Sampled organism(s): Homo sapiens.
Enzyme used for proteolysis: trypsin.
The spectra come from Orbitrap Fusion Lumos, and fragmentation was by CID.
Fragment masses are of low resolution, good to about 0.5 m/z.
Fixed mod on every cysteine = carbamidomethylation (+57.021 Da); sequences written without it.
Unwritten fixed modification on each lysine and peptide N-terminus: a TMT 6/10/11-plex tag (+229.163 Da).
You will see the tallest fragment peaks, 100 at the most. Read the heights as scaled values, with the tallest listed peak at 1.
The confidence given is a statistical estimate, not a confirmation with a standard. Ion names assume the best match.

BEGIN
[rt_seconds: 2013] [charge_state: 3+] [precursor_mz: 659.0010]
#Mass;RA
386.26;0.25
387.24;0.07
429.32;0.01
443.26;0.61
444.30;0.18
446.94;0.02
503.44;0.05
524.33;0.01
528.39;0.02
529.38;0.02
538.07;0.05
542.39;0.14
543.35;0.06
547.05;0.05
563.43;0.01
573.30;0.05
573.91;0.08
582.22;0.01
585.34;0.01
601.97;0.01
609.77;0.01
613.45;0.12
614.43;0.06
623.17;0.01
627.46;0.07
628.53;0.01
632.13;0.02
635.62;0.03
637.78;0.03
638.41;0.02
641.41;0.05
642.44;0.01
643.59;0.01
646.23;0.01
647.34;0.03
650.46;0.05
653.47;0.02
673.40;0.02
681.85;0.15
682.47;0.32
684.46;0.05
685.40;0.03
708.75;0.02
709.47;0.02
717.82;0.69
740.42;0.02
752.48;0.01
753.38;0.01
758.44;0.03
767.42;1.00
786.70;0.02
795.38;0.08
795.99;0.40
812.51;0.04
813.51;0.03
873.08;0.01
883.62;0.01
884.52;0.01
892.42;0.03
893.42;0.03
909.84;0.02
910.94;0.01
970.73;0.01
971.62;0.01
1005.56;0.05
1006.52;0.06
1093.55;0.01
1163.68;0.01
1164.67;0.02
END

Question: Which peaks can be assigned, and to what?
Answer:
386.26 → y4
443.26 → y5
542.39 → y6
613.45 → y7
684.46 → y8
812.51 → y9
892.42 → b7
1005.56 → b8
547.05 → b9(2+)
681.85 → b12(2+)
717.82 → b13(2+)
573.30 → b10-H2O(2+)
387.24 → y4+i
444.30 → y5+i
543.35 → y6+i
614.43 → y7+i

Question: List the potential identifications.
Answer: M[+15.9949]GENSGALSAQAAVGPGGR
Confidence in the match: very strong, 99%

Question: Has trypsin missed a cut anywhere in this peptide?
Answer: The peptide contains none.

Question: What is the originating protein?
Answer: Runt-related transcription factor 3 (RUNX3, Q13761), residues 29 to 47.